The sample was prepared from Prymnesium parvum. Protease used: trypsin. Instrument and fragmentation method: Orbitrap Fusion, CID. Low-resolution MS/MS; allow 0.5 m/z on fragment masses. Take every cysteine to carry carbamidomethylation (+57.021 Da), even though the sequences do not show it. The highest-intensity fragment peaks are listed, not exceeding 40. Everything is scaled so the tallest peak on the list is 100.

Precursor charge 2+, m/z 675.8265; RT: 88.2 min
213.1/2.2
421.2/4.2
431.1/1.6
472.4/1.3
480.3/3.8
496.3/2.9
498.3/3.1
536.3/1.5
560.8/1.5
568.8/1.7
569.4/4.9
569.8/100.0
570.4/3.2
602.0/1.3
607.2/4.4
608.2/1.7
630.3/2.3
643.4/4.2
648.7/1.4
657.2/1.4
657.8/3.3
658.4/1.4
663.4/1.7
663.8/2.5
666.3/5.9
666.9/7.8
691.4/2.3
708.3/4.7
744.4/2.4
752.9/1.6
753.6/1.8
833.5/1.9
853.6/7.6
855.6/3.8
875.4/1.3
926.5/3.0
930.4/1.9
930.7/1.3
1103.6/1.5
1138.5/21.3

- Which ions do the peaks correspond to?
  421.2 [y3 +CNK] | 607.2 [y4 +W] | 708.3 [y5 +T] | 926.5 [y7 +AF] | 1138.5 [y9 +PD] | 569.8 [y9++] | 213.1 [b2 +VL] | 496.3 [b5 +PDA] | 643.4 [b6 +F] | 744.4 [b7 +T] | 691.4 [y5-NH3] | 666.9 [precursor-H2O++] | 608.2 [y4 iso1]

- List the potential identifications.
  VLPDAFTWCNK
How sure: firm, 99%

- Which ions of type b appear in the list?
  b2, b5, b6 and b7.

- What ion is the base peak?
  m/z 569.8 = y9++; the last 9 residues (PDAFTWCNK), charge 2+.